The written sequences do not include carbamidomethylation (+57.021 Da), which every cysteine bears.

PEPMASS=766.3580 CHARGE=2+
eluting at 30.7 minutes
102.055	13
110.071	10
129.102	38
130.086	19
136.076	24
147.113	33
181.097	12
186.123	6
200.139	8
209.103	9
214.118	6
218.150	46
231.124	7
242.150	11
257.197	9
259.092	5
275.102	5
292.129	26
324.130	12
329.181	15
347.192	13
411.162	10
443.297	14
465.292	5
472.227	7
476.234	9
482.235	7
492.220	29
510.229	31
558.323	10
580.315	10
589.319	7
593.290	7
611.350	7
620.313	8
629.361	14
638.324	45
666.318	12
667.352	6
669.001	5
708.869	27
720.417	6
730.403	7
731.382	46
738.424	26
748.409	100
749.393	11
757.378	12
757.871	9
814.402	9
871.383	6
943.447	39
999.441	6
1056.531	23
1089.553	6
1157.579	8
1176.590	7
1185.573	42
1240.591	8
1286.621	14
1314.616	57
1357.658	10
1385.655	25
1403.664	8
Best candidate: YQIQQVDM[+15.9949]YAEK
Assignment confidence: moderate, 70%
Also possible: YQIQQVDM[+15.9949]YEAK [very low, 15%]
Peak identities under the best match: 102.055 = immonium E | 129.102 = y1-18 | 130.086 = y1-17 | 136.076 = immonium Y | 147.113 = y1 | 275.102 = b2-17 | 292.129 = b2 | 329.181 = y3-18 | 347.192 = y3 | 593.290 = y5-64 | 871.383 = y7 | 999.441 = y8 | 1176.590 = y10-64 | 1240.591 = y10

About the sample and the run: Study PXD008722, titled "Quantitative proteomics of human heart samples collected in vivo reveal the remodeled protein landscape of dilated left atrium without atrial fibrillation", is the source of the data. Material from Homo sapiens was analysed. Sample details: material: right atrium biopsy; clinical group: mitral valve regurgitation; fraction: 9. Enzyme: trypsin. These are HCD spectra acquired on Q Exactive.